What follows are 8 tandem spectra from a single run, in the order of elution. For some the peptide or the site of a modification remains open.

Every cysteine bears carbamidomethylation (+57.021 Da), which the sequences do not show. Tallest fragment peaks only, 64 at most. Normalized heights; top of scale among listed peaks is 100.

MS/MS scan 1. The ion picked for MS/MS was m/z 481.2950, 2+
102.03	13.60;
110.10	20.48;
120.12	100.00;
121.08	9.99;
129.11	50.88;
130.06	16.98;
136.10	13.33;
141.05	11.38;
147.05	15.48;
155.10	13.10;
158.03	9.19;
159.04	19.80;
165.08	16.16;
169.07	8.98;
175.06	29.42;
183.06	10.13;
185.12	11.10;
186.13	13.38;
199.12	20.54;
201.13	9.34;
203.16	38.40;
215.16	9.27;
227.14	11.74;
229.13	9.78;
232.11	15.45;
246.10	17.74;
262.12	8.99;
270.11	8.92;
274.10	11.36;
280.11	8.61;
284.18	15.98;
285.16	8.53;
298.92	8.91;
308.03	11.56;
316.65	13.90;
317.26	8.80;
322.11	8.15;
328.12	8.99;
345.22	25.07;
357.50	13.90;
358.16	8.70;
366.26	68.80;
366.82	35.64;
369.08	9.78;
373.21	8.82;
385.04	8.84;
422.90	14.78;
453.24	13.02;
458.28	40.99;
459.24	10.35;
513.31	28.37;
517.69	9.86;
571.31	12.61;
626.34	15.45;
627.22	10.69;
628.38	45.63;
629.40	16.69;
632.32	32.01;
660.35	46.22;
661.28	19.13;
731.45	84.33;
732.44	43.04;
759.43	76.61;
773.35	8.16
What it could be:
#1 KRVEFVLA (0.95)
Explained peaks:
m/z 120.12: F immonium
m/z 185.12: y2-H2O
m/z 203.16: y2
m/z 284.18: y3-H2O
m/z 366.26: b3-H2O
m/z 513.31: b4
m/z 660.35: b5
m/z 661.28: b5 13C
m/z 759.43: b6

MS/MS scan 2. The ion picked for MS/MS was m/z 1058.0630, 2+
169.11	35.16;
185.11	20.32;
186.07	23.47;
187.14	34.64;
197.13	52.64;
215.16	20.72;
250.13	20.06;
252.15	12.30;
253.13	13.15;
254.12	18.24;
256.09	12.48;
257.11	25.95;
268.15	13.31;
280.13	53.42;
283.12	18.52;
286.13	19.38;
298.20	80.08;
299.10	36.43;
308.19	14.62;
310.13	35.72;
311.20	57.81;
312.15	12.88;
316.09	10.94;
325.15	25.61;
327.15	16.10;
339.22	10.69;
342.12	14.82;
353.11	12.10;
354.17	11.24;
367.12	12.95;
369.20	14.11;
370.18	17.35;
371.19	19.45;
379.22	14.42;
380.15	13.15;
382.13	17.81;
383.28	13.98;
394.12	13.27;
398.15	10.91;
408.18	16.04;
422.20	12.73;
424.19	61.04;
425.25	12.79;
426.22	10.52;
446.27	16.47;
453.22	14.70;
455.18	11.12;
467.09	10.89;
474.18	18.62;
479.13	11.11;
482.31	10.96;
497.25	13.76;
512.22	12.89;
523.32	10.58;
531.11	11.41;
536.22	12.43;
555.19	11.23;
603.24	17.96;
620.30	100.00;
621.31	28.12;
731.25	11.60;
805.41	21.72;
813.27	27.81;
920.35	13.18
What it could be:
#1 LTTIANALGNNINGQPVNYK (0.90)
Explained peaks:
m/z 187.14: a2
m/z 197.13: b2-H2O
m/z 215.16: b2
m/z 298.20: b3-H2O
m/z 310.13: y2
m/z 316.09: b3
m/z 424.19: y3
m/z 425.25: y3 13C
m/z 482.31: b5-H2O
m/z 523.32: y4
m/z 603.24: y5-NH3
m/z 620.30: y5
m/z 621.31: y5 13C
m/z 805.41: y7

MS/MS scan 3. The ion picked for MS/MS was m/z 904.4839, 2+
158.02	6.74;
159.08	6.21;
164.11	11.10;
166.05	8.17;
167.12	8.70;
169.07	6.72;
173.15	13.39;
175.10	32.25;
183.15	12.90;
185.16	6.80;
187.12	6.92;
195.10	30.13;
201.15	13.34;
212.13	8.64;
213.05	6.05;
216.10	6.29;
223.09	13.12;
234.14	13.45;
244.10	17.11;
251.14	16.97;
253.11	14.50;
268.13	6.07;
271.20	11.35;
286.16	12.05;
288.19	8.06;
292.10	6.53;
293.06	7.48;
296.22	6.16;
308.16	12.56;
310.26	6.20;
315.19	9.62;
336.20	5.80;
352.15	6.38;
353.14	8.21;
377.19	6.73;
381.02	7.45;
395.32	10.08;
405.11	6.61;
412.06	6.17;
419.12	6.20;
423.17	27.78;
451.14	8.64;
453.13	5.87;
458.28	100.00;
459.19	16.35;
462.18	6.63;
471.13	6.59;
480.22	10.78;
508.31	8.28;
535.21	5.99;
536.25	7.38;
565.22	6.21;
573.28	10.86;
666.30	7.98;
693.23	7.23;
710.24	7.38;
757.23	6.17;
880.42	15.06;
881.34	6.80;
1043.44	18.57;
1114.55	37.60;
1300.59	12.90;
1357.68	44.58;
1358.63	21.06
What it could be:
#1 VTIHGWAYGIHDGLLR (0.99)
Explained peaks:
m/z 158.02: y1-NH3
m/z 159.08: W immonium
m/z 173.15: a2
m/z 175.10: y1
m/z 183.15: b2-H2O
m/z 201.15: b2
m/z 271.20: y2-NH3
m/z 286.16: a3
m/z 288.19: y2
m/z 296.22: b3-H2O
m/z 423.17: a4
m/z 451.14: b4
m/z 458.28: y4
m/z 459.19: y4 13C
m/z 480.22: a5
m/z 508.31: b5
m/z 573.28: y5
m/z 666.30: a6
m/z 693.23: y6-NH3
m/z 710.24: y6
m/z 880.42: y8
m/z 881.34: y8 13C
m/z 1043.44: y9
m/z 1114.55: y10
m/z 1300.59: y11
m/z 1357.68: y12
m/z 1358.63: y12 13C

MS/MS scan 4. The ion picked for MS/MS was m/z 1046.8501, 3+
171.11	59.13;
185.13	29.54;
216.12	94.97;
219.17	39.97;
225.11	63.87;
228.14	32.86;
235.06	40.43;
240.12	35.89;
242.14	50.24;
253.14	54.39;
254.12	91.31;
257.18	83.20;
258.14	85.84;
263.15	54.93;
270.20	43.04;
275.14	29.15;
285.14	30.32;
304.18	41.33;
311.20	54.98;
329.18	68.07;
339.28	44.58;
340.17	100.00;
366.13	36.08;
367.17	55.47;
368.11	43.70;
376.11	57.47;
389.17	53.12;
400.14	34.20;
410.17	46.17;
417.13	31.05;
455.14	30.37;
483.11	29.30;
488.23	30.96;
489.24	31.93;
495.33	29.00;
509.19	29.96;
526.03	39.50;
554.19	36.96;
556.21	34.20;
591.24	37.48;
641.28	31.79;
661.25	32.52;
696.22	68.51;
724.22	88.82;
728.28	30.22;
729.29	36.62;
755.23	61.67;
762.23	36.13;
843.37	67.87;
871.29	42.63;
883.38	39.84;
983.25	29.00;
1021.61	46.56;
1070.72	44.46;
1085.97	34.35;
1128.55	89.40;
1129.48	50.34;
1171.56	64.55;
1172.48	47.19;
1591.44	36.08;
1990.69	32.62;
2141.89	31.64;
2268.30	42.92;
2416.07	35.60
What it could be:
#1 GLADDDHFVGLAIDEDRQPELTAERVEK (0.90)
Explained peaks:
m/z 171.11: b2
m/z 242.14: b3
m/z 366.13: y6²⁺
m/z 724.22: b7
m/z 871.29: b8
m/z 1171.56: y10
m/z 1172.48: y10 13C
m/z 2268.30: y20

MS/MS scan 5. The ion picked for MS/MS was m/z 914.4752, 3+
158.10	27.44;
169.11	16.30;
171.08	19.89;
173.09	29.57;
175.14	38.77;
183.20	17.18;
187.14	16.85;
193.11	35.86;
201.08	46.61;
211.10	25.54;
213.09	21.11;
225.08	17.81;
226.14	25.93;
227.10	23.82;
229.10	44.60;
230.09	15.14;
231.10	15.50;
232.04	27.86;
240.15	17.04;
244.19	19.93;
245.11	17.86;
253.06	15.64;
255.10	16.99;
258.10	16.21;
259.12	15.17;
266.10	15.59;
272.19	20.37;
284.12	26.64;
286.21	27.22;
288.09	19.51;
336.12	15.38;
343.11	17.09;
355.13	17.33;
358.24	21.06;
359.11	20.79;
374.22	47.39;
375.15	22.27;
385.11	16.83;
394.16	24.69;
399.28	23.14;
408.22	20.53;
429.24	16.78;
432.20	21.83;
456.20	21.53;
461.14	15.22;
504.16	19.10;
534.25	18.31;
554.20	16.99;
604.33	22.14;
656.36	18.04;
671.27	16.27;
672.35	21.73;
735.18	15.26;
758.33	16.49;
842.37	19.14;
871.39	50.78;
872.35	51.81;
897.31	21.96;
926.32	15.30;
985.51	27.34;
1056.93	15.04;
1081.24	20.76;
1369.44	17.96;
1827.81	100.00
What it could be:
#1 IPADHM(ox)VLMAGFTAGNEKGELVVLGR (0.50)
#2 IPADHMVLM(ox)AGFTAGNEKGELVVLGR (0.40)
Explained peaks (top candidate):
m/z 158.10: y1-NH3
m/z 173.09: y3²⁺
m/z 175.14: y1
m/z 183.20: a2
m/z 193.11: b2-H2O
m/z 211.10: b2
m/z 232.04: y2
m/z 272.19: y5²⁺
m/z 534.25: b5
m/z 656.36: y6
m/z 671.27: y13²⁺
m/z 842.37: y8

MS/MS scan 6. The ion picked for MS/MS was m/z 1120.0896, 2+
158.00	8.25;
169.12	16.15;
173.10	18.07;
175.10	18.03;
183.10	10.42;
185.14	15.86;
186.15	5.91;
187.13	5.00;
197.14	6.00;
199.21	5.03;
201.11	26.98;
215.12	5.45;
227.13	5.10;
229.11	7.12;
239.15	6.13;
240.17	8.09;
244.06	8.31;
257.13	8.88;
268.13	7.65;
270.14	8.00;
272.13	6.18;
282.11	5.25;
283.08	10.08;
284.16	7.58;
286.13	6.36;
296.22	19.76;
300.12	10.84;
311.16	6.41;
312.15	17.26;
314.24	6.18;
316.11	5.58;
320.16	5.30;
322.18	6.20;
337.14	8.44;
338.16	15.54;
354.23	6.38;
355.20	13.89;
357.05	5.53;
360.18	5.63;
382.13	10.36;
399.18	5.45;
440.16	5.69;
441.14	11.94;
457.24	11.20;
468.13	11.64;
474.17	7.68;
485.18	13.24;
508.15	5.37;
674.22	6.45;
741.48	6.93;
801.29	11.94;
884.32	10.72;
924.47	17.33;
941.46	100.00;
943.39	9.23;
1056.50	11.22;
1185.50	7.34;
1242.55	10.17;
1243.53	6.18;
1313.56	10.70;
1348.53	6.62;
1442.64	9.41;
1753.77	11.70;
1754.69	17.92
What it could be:
#1 LSLATPVDEAWDGPLSLNGKR (0.99)
Explained peaks:
m/z 158.00: y1-NH3
m/z 173.10: a2
m/z 175.10: y1
m/z 183.10: b2-H2O
m/z 201.11: b2
m/z 296.22: b3-H2O
m/z 314.24: b3
m/z 357.05: a4
m/z 360.18: y3
m/z 457.24: y4-NH3
m/z 468.13: b5-H2O
m/z 474.17: y4
m/z 674.22: y6
m/z 884.32: y8
m/z 924.47: y9-NH3
m/z 941.46: y9
m/z 1056.50: y10
m/z 1242.55: y11
m/z 1243.53: y11 13C
m/z 1313.56: y12
m/z 1442.64: y13
m/z 1753.77: y16

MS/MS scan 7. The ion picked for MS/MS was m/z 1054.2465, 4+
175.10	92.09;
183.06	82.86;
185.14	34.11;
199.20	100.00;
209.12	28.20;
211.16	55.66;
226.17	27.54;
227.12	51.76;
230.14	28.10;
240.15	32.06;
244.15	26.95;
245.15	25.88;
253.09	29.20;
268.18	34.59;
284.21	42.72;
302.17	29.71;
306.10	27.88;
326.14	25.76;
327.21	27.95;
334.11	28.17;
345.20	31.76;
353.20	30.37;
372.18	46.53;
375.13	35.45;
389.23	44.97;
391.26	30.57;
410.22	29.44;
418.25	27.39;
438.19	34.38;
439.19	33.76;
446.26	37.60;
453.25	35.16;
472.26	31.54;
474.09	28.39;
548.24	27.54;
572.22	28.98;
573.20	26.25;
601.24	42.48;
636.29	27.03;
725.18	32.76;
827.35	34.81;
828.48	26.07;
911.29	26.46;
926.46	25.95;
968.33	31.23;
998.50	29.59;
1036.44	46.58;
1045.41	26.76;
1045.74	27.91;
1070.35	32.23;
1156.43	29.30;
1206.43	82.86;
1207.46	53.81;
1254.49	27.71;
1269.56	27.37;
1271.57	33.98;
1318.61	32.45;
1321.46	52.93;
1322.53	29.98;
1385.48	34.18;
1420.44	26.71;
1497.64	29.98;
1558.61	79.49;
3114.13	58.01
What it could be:
#1 IIGATAHYVNDNLDEGPIIMQDVIHVDHTYTAEDM(ox)MR (0.50)
#2 IIGATAHYVNDNLDEGPIIM(ox)QDVIHVDHTYTAEDMMR (0.20)
#3 IIGATAHYVNDNLDEGPIIMQDVIHVDHTYTAEDMM(ox)R (0.15)
Explained peaks (top candidate):
m/z 175.10: y1
m/z 199.20: a2
m/z 209.12: b2-H2O
m/z 227.12: b2
m/z 284.21: b3
m/z 306.10: y2
m/z 327.21: a4
m/z 438.19: b5-H2O
m/z 453.25: y3
m/z 827.35: b8
m/z 926.46: b9
m/z 1254.49: b34³⁺
m/z 1269.56: b12
m/z 1385.48: y11
m/z 1497.64: b14

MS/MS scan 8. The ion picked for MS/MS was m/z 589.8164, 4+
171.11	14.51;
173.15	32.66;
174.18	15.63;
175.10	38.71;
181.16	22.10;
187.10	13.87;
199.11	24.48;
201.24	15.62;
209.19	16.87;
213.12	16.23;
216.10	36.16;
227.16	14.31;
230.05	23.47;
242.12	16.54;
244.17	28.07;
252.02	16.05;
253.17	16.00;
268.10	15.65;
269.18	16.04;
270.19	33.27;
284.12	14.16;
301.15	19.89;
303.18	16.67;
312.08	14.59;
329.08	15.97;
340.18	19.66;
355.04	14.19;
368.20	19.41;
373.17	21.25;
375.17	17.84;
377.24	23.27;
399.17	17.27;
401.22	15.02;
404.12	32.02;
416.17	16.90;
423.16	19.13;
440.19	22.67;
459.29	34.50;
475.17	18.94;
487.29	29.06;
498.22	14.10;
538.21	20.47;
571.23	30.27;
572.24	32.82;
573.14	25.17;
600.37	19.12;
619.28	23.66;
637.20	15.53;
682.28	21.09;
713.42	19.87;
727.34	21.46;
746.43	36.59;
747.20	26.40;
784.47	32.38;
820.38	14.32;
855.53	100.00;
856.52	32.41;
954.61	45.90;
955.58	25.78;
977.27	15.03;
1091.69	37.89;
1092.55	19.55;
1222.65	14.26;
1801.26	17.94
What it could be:
#1 SQSSNDVFPTAMHVAALLALRK (0.99)
Explained peaks:
m/z 199.11: b2-NH3
m/z 216.10: b2
m/z 244.17: y4²⁺
m/z 303.18: y2
m/z 373.17: b4-NH3
m/z 399.17: y3-NH3
m/z 416.17: y3
m/z 487.29: y4
m/z 498.22: y14³⁺
m/z 600.37: y5
m/z 619.28: b6
m/z 713.42: y6
m/z 746.43: y14²⁺
m/z 784.47: y7
m/z 820.38: y15²⁺
m/z 855.53: y8
m/z 856.52: y8 13C
m/z 954.61: y9
m/z 955.58: y9 13C
m/z 1091.69: y10
m/z 1092.55: y10 13C
m/z 1222.65: y11

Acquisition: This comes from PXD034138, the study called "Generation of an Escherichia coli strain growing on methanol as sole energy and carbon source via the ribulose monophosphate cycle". Species sampled: Escherichia coli. Experimental condition: material: cells. Peptides were produced with trypsin as the protease. The instrument was Orbitrap Fusion Lumos. MS2 resolution: low (0.5 m/z tolerance).